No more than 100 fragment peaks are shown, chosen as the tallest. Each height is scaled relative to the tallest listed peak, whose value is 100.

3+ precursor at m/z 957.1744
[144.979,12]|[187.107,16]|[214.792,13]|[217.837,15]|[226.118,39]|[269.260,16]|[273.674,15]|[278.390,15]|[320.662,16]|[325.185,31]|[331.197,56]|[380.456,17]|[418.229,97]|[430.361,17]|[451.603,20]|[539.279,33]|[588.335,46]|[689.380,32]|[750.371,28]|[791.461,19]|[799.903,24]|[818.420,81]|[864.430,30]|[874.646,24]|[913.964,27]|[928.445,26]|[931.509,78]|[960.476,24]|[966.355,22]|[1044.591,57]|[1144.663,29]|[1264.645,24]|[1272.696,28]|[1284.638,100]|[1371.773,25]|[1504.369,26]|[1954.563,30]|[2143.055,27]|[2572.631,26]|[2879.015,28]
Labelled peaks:
- y3 +PSK, 331.20
- y4 +S, 418.23
- y6 +GI, 588.34
- y7 +T, 689.38
- y8 +E, 818.42
- y9 +I, 931.51
- y10 +L, 1044.59
- y12 +EV, 1272.70
- y13 +V, 1371.77
- b5, 539.28
- a2, 187.11
- int(PQ), 226.12
- int(VPQ), 325.19
Top candidate: DVPQVTLSNDTTNIVEVLIETGISPSK - high, 90%
Mods: none; Calculated monoisotopic mass: 2868.4968 Da; Precursor mass error: +1.6 ppm; Intensity explained: 48%; Cleavages seen: 10 of 26; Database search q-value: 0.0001; Protein's organism: Staphylococcus aureus; Measured neutral mass: 2868.501 Da; Order taken from the database: D1-V5, T6-I14, E16-V17, G22-I23, P25-K27

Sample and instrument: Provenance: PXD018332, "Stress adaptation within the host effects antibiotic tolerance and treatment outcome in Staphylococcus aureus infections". The sample was obtained from Staphylococcus aureus. Recorded for this sample: extract: insoluble protein fraction, trypsin digest. Proteins were digested with trypsin. Instrument for these spectra: Q Exactive.